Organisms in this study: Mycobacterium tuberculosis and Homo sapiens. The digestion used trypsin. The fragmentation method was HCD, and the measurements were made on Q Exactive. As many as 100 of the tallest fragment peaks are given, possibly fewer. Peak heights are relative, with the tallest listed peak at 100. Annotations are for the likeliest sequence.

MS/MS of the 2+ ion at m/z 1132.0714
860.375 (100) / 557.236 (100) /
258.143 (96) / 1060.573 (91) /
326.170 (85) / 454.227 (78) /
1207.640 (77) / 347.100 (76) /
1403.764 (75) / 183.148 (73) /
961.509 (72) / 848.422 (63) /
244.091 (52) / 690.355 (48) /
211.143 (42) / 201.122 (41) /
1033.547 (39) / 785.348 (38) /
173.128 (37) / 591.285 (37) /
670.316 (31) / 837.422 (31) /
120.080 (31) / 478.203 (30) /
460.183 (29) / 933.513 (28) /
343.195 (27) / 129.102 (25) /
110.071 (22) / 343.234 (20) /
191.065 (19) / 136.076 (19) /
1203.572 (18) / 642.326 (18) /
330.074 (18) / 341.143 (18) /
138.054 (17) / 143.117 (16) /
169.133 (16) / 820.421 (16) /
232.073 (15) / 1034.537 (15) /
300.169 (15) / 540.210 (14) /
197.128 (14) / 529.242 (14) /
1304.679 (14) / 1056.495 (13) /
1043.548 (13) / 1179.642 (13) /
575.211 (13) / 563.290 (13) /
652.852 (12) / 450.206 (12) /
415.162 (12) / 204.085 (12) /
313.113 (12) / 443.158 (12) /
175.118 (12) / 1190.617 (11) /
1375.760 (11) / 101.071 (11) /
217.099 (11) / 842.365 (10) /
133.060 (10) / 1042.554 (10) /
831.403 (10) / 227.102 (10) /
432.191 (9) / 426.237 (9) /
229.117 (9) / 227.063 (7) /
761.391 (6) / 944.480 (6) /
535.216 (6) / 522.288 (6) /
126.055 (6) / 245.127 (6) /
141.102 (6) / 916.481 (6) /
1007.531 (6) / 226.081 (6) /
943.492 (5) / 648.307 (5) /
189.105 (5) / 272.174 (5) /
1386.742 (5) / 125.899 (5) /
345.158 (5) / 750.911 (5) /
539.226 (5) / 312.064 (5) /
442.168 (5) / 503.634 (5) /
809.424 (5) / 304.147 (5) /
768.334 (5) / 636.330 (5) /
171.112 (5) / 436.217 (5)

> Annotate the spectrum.
191.065 is y2; 304.147 is y3; 535.216 is y5; 860.375 is y8; 1056.495 is y10; 1203.572 is y11; 201.122 is b2; 258.143 is b3; 848.422 is b8; 961.509 is b9; 1060.573 is b10; 1207.640 is b11; 1304.679 is b12; 652.852 is b12++; 1403.764 is b13; 750.911 is b14++; 842.365 is y8-H2O; 831.403 is b8-NH3; 943.492 is b9-H2O; 944.480 is b9-NH3; 1042.554 is b10-H2O; 1043.548 is b10-NH3; 1190.617 is b11-NH3; 1386.742 is b13-NH3; 173.128 is a2; 820.421 is a8; 933.513 is a9; 1179.642 is a11; 1375.760 is a13; 326.170 is PID internal; 341.143 is PEN internal; 345.158 is QCI internal; 347.100 is DQC internal; 454.227 is LPEN internal; 460.183 is IDQC internal; 478.203 is PENH internal; 522.288 is PVPID internal; 557.236 is PIDQC internal; 591.285 is PENHI internal; 670.316 is PIDQCI internal; 690.355 is PENHIV internal; 101.071 is Q immonium; 110.071 is H immonium; 120.080 is F immonium

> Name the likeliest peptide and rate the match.
1. SLGLPENHIVFPVPIDQCIDG, probability 99%

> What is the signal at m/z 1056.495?
m/z 1056.495: y10, the last 10 residues (PVPIDQCIDG), charge 1+.

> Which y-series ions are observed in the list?
y2, y3, y5, y8, y10 and y11.

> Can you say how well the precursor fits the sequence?
m/z calculated: 1132.0750. Resulting error: -3.2 ppm.

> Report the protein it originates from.
Neutrophil gelatinase-associated lipocalin (LCN2, P80188, Homo sapiens), residues 178 to 198.